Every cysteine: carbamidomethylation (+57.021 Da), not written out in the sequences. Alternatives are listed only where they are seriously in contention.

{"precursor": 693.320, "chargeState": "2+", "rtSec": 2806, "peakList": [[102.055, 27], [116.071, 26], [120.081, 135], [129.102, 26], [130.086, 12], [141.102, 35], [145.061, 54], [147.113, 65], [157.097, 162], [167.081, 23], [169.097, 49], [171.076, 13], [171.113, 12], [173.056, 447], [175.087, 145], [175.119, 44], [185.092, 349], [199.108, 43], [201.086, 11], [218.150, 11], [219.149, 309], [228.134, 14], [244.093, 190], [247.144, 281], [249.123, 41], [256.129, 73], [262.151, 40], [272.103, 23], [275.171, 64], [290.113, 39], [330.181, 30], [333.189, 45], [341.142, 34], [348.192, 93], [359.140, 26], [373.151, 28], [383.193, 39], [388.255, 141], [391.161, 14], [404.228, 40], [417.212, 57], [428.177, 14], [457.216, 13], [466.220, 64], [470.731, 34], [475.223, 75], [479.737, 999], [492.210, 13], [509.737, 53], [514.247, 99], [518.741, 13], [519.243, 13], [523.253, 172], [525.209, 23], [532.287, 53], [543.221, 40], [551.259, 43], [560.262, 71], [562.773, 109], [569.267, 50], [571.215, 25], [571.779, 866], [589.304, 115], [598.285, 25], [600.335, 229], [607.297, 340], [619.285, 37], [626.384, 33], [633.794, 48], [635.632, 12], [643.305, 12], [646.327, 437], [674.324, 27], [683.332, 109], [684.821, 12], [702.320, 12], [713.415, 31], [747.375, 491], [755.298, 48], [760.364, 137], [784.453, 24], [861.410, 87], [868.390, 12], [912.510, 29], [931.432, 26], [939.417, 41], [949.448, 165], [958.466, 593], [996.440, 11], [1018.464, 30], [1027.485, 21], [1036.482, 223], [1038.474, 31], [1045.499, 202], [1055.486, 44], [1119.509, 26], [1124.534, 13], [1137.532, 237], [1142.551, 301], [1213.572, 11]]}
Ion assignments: 102.055 = immonium E, 129.102 = y1-H2O, 130.086 = y1-NH3, 141.102 = int AP-CO, 145.061 = a1, 147.113 = y1, 157.097 = int PS-CO, 167.081 = int PS-H2O, 169.097 = int AP, 171.113 = int LG, 173.056 = b1, 185.092 = int PS, 199.108 = int PT, 218.150 = y2, 244.093 = b2, 256.129 = int APS, 275.171 = y3, 341.142 = b3, 359.140 = int PTC, 383.193 = int PSPT, 388.255 = y4, 428.177 = b4, 470.731 = y9-H2O++, 479.737 = y9++, 514.247 = y10-H2O++, 523.253 = y10++, 543.221 = int PSPTC, 562.773 = y11-H2O++, 571.215 = int PTCPD, 571.779 = y11++, 600.335 = y6, 607.297 = y12++, 760.364 = y7, 861.410 = y8, 958.466 = y9, 1027.485 = y10-H2O, 1045.499 = y10, 1124.534 = y11-H2O, 1142.551 = y11
Hits:
1. (carb)-EAPSPTCPDLGAK | 0.99
Mods: carbamylation on the N-terminus
Matched intensity: 59%
Bond coverage: 11 of 12
Protein's organism: Homo sapiens

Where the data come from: The sample originates from Homo sapiens. Sample details: strain: U2OS; treatment: untreated; time: 0 h; extract: His10-SUMO-2 conjugate purification (denaturing). For digestion, trypsin was used. The data were collected using HCD fragmentation.